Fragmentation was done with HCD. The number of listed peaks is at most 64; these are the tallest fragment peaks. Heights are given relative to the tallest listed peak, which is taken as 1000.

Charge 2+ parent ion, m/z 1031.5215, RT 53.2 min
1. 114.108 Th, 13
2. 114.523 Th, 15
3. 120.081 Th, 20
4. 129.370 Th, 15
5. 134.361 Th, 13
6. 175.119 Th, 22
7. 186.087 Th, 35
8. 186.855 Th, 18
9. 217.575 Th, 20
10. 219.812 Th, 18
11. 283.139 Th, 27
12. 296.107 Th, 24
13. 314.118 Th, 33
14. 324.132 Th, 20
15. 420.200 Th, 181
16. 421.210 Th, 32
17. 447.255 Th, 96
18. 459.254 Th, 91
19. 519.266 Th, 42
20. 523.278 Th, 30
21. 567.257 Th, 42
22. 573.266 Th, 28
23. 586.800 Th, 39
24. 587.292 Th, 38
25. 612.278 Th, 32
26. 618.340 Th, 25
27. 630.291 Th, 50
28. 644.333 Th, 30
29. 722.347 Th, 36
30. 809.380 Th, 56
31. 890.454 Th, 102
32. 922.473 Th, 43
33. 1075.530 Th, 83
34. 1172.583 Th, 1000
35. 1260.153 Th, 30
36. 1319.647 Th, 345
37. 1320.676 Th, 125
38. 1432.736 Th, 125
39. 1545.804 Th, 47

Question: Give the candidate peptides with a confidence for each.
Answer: (ac)-QC(cam)SVLLFPGQGSQVVGMGR
Posterior probability: 90%

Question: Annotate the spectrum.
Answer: 1172.583 b(10), 1319.647 y(13), 420.200 y(4), 1432.736 y(14), 890.454 b(7), 1075.530 y(11), 630.291 b(5), 1545.804 y(15), 519.266 y(5), 586.800 y(12)++, 186.087 int GQ, 612.278 b(5)-H2O, 283.139 int PGQ, 618.340 y(6), 175.119 y(1), 120.081 F immonium

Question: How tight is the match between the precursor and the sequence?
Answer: The mass error is +7.2 ppm, as the calculated m/z is 1031.5141.

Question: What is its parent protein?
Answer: Malonyl-CoA-acyl carrier protein transacylase, mitochondrial (MCAT, Q8IVS2), residues 61 to 79.